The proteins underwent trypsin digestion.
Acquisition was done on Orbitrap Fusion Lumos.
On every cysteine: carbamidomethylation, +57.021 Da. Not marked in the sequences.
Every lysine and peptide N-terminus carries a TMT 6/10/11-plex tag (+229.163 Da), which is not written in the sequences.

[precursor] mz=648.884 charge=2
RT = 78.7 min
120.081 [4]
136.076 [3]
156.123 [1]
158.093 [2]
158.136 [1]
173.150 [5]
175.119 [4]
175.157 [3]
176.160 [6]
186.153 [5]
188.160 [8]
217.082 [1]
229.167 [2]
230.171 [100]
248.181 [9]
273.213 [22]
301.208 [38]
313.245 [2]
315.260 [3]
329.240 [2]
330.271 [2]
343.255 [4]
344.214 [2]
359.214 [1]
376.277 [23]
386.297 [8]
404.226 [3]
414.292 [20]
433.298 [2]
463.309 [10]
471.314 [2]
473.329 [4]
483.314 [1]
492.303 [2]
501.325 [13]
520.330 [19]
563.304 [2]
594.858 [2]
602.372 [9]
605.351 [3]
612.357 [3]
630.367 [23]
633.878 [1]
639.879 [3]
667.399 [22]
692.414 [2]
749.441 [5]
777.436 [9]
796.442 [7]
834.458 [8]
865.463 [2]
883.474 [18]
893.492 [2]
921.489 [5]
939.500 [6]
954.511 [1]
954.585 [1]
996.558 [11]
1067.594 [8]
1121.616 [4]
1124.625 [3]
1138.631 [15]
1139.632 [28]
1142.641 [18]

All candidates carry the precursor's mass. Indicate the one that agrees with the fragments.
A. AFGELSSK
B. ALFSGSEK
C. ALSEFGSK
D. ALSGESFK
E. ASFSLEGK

C fits best.

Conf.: confident
Peak annotations:
  230.171 intact tag
  301.208 b1
  630.367 b4
  376.277 y1
  273.213 a1
  667.399 y4
  414.292 b2
  520.330 y3
  883.474 y6
  501.325 b3
  996.558 y7
  463.309 y2
  777.436 b5
  602.372 a4
  386.297 a2
  834.458 b6
  796.442 y5
  749.441 a5
  921.489 b7
  120.081 F immonium
  473.329 a3
  612.357 b4-18
  639.879 parent-18^2
  893.492 a7
  865.463 y6-18
  217.082 internal-SE
  483.314 b3-18